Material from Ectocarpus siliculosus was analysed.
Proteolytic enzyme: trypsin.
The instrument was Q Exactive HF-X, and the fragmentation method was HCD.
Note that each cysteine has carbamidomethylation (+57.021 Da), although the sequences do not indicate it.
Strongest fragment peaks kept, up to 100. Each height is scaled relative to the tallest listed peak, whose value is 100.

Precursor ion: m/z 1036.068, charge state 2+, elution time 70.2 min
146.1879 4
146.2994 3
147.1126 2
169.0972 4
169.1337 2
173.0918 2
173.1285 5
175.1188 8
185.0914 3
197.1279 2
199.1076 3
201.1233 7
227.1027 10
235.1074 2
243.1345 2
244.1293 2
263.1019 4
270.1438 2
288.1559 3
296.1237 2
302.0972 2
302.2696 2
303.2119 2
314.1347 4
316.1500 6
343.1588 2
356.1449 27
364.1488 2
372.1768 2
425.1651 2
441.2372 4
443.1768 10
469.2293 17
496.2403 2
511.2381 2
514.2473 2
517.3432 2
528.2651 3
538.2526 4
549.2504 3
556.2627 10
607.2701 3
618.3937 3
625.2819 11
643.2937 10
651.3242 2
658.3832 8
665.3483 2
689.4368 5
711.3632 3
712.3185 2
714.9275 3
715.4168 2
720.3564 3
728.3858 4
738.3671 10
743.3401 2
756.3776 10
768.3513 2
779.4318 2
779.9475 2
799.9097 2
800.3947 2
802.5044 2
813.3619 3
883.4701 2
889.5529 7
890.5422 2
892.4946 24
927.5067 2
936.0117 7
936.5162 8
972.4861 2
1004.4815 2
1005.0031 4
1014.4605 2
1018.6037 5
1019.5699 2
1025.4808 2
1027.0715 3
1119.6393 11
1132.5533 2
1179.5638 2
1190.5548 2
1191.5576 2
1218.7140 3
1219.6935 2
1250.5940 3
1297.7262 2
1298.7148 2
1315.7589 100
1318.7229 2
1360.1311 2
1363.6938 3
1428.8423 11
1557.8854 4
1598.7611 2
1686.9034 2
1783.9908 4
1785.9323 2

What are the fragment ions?
mz,ion
1315.76,y12
356.14,internal PEE
892.49,y16(2+)
469.23,internal PEEL
1428.84,y13
1119.64,y10
625.28,b6-H2O
643.29,b6
443.18,internal SPEE
738.37,b7-H2O
227.10,internal PE
756.38,b7
936.52,y17(2+) M+1
175.12,y1
658.38,y12(2+)
201.12,b2
889.55,y8
936.01,y17(2+)
173.13,a2
689.44,y6
314.13,internal SPE
1557.89,y14
1783.99,y16
728.39,a7
288.16,b3
1218.71,y11
618.39,y5
199.11,internal PE-CO
1027.07,precursor-H2O(2+)
185.09,internal SP
714.93,y13(2+)
197.13,internal PV
496.24,b5-H2O
517.34,y4
514.25,b5
372.18,internal EEL
296.12,internal SPE-H2O
270.14,b3-H2O
665.35,internal PEELPV
927.51,y17-NH3(2+)
173.09,internal AT
169.13,internal PV-CO
243.13,internal EL
303.21,y2

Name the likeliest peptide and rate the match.
SLSPEELPVTESLATTLKR
Confidence in the match: confident